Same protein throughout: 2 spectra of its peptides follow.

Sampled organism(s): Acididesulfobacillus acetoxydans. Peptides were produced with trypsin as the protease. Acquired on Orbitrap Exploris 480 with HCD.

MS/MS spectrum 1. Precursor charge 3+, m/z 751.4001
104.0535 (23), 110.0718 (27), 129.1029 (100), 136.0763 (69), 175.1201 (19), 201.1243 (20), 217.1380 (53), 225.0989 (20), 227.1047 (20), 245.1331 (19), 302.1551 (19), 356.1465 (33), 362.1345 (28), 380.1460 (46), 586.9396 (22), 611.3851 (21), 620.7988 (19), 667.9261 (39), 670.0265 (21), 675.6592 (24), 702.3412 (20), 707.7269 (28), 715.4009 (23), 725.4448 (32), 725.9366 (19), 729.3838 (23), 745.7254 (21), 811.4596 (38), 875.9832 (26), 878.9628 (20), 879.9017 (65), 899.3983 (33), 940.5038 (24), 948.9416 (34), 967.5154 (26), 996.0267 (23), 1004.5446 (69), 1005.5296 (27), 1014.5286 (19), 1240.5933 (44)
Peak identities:
- 175.1201: y1 +R
- 611.3851: y10++
- 667.9261: y11++ +L
- 725.4448: y12++ +D
- 811.4596: y14++ +GD
- 875.9832: y15++ +E
- 940.5038: y16++ +E
- 1004.5446: y18++ +GA
- 670.0265: y18+++
- 707.7269: y19+++ +L
- 245.1331: b2 +ML
- 302.1551: b3 +G
- 996.0267: b18++
- 967.5154: y17-NH3++
- 217.1380: a2
- 745.7254: precursor-NH3+++
- 104.0535: imm M
Best match: MLGAEEGDDLPPVLRQRLSR (almost certain, 99%)

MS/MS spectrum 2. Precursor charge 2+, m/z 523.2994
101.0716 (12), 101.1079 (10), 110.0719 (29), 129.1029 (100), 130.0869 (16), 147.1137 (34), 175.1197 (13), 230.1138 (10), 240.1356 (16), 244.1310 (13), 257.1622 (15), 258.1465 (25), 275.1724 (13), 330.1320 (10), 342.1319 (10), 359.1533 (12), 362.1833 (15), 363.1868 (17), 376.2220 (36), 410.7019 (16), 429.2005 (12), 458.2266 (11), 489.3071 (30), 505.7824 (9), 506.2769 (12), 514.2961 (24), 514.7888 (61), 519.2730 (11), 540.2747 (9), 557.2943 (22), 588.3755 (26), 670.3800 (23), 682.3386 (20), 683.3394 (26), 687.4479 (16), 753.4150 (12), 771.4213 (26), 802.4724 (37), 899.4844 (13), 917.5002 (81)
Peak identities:
- 147.1137: y1 +K
- 275.1724: y2 +Q
- 376.2220: y3 +T
- 489.3071: y4 +L
- 588.3755: y5 +V
- 687.4479: y6 +V
- 802.4724: y7 +D
- 917.5002: y8 +D
- 244.1310: b2 +KD
- 359.1533: b3 +D
- 458.2266: b4 +V
- 557.2943: b5 +V
- 670.3800: b6 +L
- 771.4213: b7 +T
- 899.4844: b8 +Q
- 129.1029: y1-H2O
- 130.0869: y1-NH3
- 257.1622: y2-H2O
- 258.1465: y2-NH3
- 342.1319: b3-NH3
- 540.2747: b5-NH3
- 753.4150: b7-H2O
- 101.1079: a1
- 514.2961: precursor-H2O++
- 514.7888: precursor-NH3++
- 230.1138: internal TQ
- 330.1320: internal DDV
- 429.2005: internal DDVV
- 101.0716: imm Q
Best match: KDDVVLTQK (almost certain, 99%)

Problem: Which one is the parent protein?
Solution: 2Fe-2S ferredoxin-type iron-sulfur binding domain protein (DEACI_0771, A0A8S0XXD4).

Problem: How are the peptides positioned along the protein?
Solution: MLGAEEGDDLPPVLRQRLSR (449-468), KDDVVLTQK (485-493).

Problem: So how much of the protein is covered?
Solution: 5%, that is 29 of 611 residues.